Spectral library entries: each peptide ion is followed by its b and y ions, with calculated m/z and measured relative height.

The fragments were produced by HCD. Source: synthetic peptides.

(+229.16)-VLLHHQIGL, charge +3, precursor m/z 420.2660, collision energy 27
132.102/0.18 (y1);189.123/0.23 (y2);302.207/0.01 (y3);329.239/0.02 (b1);346.736/0.02 (b4^2+);415.266/0.38 (b5^2+)
442.323/0.07 (b2);479.295/1.00 (b6^2+);535.837/0.18 (b7^2+);555.407/0.06 (b3);564.348/0.30 (b8^2+);692.466/0.16 (b4)
829.525/0.02 (b5)

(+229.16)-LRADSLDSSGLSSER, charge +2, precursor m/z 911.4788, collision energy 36
175.119/0.56 (y1);343.254/0.17 (b1);478.226/0.07 (y4);499.355/0.09 (b2);500.785/0.07 (b7^2+);544.301/0.05 (b8^2+)
616.328/0.17 (b10^2+);672.870/0.08 (b11^2+);685.419/0.55 (b4);716.386/0.07 (b12^2+);735.363/0.05 (y7);759.902/0.09 (b13^2+)
772.451/0.06 (b5);822.395/1.00 (y8);824.423/0.14 (b14^2+);1000.562/0.87 (b7);1137.538/0.56 (y11);1231.648/0.09 (b10)
1252.565/0.05 (y12);1323.602/0.17 (y13);1344.732/0.06 (b11);1647.839/0.12 (b14)

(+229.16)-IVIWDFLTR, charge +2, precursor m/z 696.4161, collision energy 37
175.119/0.38 (y1);276.167/0.06 (y2);343.254/0.50 (b1);389.251/0.04 (y3);442.323/0.45 (b2);536.319/1.00 (y4)
555.407/0.35 (b3);651.346/0.07 (y5);741.486/0.08 (b4);837.425/0.16 (y6);856.513/0.84 (b5);950.509/0.22 (y7)
1003.581/0.24 (b6);1049.578/0.45 (y8);1116.666/0.08 (b7);1217.713/0.07 (b8)

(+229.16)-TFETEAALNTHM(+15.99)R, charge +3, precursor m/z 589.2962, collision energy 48
175.119/0.42 (y1);230.110/0.02 (y3^2+);280.634/0.02 (y4^2+);322.154/0.11 (y2);331.218/0.77 (b1);337.656/0.01 (y5^2+)
459.213/0.06 (y3);478.286/0.77 (b2);560.261/0.04 (y4);607.329/1.00 (b3);674.304/0.05 (y5);708.377/0.49 (b4)
837.419/0.62 (b5);908.456/0.20 (b6);979.493/0.05 (b7)

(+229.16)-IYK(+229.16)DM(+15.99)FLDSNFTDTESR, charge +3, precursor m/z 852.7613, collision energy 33
175.119/0.35 (y1);262.151/0.71 (y2);343.254/0.50 (b1);391.194/0.07 (y3);432.291/0.06 (b3^2+);489.805/1.00 (b4^2+)
492.241/0.93 (y4);506.318/0.14 (b2);563.323/0.05 (b5^2+);607.268/0.11 (y5);636.857/0.05 (b6^2+);693.399/0.04 (b7^2+)
708.316/0.12 (y6);750.912/0.08 (b8^2+);851.450/0.06 (b10^2+);855.384/0.11 (y7);969.427/0.10 (y8);978.602/0.07 (b4)
1056.459/0.59 (y9);1171.486/0.17 (y10);1191.582/0.04 (b16^2+);1284.570/0.11 (y11);1431.639/0.08 (y12)

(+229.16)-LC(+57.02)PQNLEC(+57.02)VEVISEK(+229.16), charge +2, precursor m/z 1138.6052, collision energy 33
343.254/0.55 (b1);376.276/0.52 (y1);503.285/1.00 (b2);505.318/0.21 (y2);592.350/0.71 (y3);600.338/0.03 (b3)
705.434/0.37 (y4);728.396/0.17 (b4);804.503/0.24 (y5);842.439/0.24 (b5);887.466/0.07 (y13^2+);933.545/0.23 (y6)
955.523/0.16 (b6);967.482/0.07 (y14^2+);1032.614/0.09 (y7);1084.566/0.20 (b7);1192.645/0.17 (y8);1244.596/0.08 (b8)
1321.687/0.12 (y9);1343.665/0.06 (b9);1434.771/0.06 (y10);1472.708/0.09 (b10);1548.814/0.04 (y11);1571.776/0.08 (b11)
1684.860/0.06 (b12);1773.925/0.09 (y13);1900.935/0.01 (b14);1933.956/0.01 (y14)

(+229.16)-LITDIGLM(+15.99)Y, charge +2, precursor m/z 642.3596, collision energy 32
182.081/0.02 (y1);329.117/0.28 (y2);343.254/0.05 (b1);442.201/0.01 (y3);456.338/0.06 (b2);557.386/0.03 (b3)
672.413/0.49 (b4);785.497/0.17 (b5);842.518/1.00 (b6);955.603/0.35 (b7);1102.638/0.02 (b8)

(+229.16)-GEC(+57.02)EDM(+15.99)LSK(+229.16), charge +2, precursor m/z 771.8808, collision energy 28
287.192/0.10 (b1);376.276/0.43 (y1);416.234/0.40 (b2);463.308/0.41 (y2);576.392/0.16 (y3);705.307/0.35 (b4)
723.427/0.64 (y4);820.334/1.00 (b5);838.454/0.11 (y5);967.370/0.03 (b6);1080.454/0.06 (b7);1127.527/0.05 (y7)
1167.486/0.07 (b8)

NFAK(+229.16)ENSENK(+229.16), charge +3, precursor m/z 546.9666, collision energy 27
262.119/0.43 (b2);333.156/0.18 (b3);345.710/0.17 (b4^2+);353.700/0.04 (y4^2+);376.276/0.24 (y1);410.232/0.17 (b5^2+)
410.722/0.06 (y5^2+);467.253/0.13 (b6^2+);490.319/0.70 (y2);510.769/0.18 (b7^2+);575.291/0.08 (b8^2+);619.361/0.44 (y3)
653.872/0.46 (y7^2+);689.391/1.00 (y8^2+);706.393/0.56 (y4);819.456/0.08 (b5);820.436/0.18 (y5);949.479/0.17 (y6)

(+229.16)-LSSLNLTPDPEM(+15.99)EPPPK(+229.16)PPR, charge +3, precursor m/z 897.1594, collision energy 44
175.119/0.22 (y1);272.172/0.05 (y2);343.254/0.36 (b1);369.224/0.31 (y3);412.271/0.11 (y5^2+);430.286/0.31 (b2)
460.798/0.19 (y6^2+);509.324/0.12 (y7^2+);517.318/0.60 (b3);630.402/0.39 (b4);744.445/1.00 (b5);823.535/0.19 (y5)
857.529/0.17 (b6);920.588/0.23 (y6);958.577/0.11 (b7);1017.641/0.48 (y7);1146.683/0.03 (y8);1170.657/0.03 (b9)

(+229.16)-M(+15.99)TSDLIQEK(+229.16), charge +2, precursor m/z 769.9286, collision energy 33
376.276/1.00 (y1);377.206/0.37 (b1);478.253/0.10 (b2);505.318/0.42 (y2);565.285/0.05 (b3);633.377/0.61 (y3)
680.312/0.34 (b4);746.461/0.30 (y4);793.396/0.14 (b5);859.545/0.54 (y5);906.480/0.11 (b6);974.572/0.09 (y6)
1034.539/0.06 (b7);1061.604/0.33 (y7);1162.652/0.21 (y8)

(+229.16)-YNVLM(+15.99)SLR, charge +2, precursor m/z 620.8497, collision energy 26
175.119/1.00 (y1);288.203/0.17 (y2);375.235/0.12 (y3);393.234/0.50 (b1);507.276/0.25 (b2);606.345/0.67 (b3)
635.354/0.17 (y5);719.429/0.67 (b4);734.423/0.17 (y6);848.466/0.54 (y7);866.464/0.42 (b5);953.496/0.46 (b6)
1066.580/0.54 (b7)